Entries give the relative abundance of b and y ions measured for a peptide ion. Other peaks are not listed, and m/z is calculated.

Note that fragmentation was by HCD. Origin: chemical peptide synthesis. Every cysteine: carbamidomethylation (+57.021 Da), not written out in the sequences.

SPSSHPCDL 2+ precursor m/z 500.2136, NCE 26
132.102  130 <y1>, 185.092  350 <b2>, 247.129  140 <y2>, 272.124  30 <b3>, 377.153  60 <b7²⁺>,
407.159  50 <y3>, 408.171  30 <y7²⁺>, 434.666  450 <b8²⁺>, 456.698  1000 <y8²⁺>, 496.215  220 <b5>,
504.212  700 <y4>, 593.268  20 <b6>, 641.271  40 <y5>, 728.303  120 <y6>, 753.298  120 <b7>,
815.335  770 <y7>, 868.325  230 <b8>, 912.388  110 <y8>

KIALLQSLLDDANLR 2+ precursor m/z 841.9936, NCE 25
175.119  231 <y1>, 242.186  192 <b2>, 288.203  77 <y2>, 313.223  192 <b3>, 402.246  115 <y3>,
426.307  461 <b4>, 473.283  577 <y4>, 539.392  692 <b5>, 588.310  654 <y5>, 629.344  77 <y11²⁺>,
667.450  539 <b6>, 703.337  615 <y6>, 721.404  77 <y13²⁺>, 754.482  269 <b7>, 777.946  192 <y14²⁺>,
816.421  769 <y7>, 867.566  423 <b8>, 929.505  423 <y8>, 980.650  346 <b9>, 1016.537  923 <y9>,
1095.677  385 <b10>, 1144.596  1000 <y10>, 1210.704  269 <b11>, 1257.680  577 <y11>, 1370.764  192 <y12>,
1441.801  308 <y13>

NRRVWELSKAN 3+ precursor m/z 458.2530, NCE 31
133.061  560 <y1>, 204.098  120 <y2>, 214.130  30 <b3²⁺>, 332.193  100 <y3>, 419.225  40 <y4>,
421.225  140 <b6²⁺>, 427.252  20 <b3>, 477.767  100 <b7²⁺>, 521.283  350 <b8²⁺>, 532.309  50 <y5>,
585.331  1000 <b9²⁺>, 620.849  370 <b10²⁺>, 629.854  120 <y10²⁺>, 661.352  40 <y6>

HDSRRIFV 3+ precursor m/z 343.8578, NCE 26
118.086  81 <y1>, 253.093  554 <b2>, 265.155  68 <y2>, 326.667  81 <b5²⁺>, 383.209  27 <b6²⁺>,
389.240  1000 <y6²⁺>, 446.754  703 <y7²⁺>, 456.744  27 <b7²⁺>, 534.340  14 <y4>

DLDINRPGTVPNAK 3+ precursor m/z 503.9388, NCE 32
147.113  80 <y1>, 218.150  90 <y2>, 229.118  210 <b2>, 332.193  20 <y3>, 344.145  100 <b3>,
392.222  10 <y8²⁺>, 429.246  330 <y4>, 470.272  30 <y9²⁺>, 527.294  260 <y10²⁺>, 528.314  40 <y5>,
583.836  330 <y11²⁺>, 641.349  1000 <y12²⁺>, 783.436  70 <y8>

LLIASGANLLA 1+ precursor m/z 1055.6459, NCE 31
203.139  50 <y2>, 227.175  1000 <b2>, 316.223  20 <y3>, 340.259  600 <b3>, 411.297  370 <b4>,
498.329  150 <b5>, 555.350  240 <b6>, 626.387  430 <b7>, 645.357  30 <y7>, 716.394  30 <y8>,
740.430  910 <b8>, 829.478  20 <y9>, 853.514  890 <b9>, 966.598  30 <b10>

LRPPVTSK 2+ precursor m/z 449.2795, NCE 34
147.113  1000 <y1>, 234.145  330 <y2>, 270.192  220 <b2>, 335.193  120 <y3>, 367.245  100 <b3>,
563.366  300 <b5>, 628.366  380 <y6>, 664.414  160 <b6>, 751.446  160 <b7>

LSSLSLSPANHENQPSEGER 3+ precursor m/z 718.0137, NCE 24
175.119  20 <y1>, 201.123  220 <b2>, 288.155  110 <b3>, 337.659  20 <y6²⁺>, 361.183  20 <y3>,
401.239  60 <b4>, 488.271  50 <b5>, 591.760  10 <y10²⁺>, 601.356  30 <b6>, 648.782  30 <y11²⁺>,
674.310  160 <y6>, 684.300  20 <y12²⁺>, 688.388  20 <b7>, 732.827  640 <y13²⁺>, 739.865  20 <b14²⁺>,
776.343  800 <y14²⁺>, 802.369  20 <y7>, 832.885  440 <y15²⁺>, 876.401  1000 <y16²⁺>, 916.412  40 <y8>,
924.940  20 <b18²⁺>, 932.943  160 <y17²⁺>, 970.520  10 <b10>, 976.459  390 <y18²⁺>, 1019.975  220 <y19²⁺>,
1045.454  20 <y9>, 1182.513  20 <y10>